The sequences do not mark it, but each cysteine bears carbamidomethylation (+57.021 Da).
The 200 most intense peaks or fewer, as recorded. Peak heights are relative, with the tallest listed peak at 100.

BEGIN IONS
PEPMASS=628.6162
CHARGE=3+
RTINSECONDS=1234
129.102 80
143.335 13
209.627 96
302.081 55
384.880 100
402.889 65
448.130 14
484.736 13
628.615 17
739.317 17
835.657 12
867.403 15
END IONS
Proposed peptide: KASEEEDEVKSDSSSEK (0.60)
Peak identities:
y1-H2O	129.102
y7	739.317
p 3+	628.615
y8	867.403

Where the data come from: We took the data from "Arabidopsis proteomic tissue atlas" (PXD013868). Species: Arabidopsis thaliana. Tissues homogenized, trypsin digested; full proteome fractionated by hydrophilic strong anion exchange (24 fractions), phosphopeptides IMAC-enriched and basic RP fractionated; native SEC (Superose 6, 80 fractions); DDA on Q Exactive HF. Experimental condition: strain: Columbia-0; genotype: wild type. Proteins were subjected to digestion with trypsin. Spectra were recorded on Q Exactive HF using HCD fragmentation.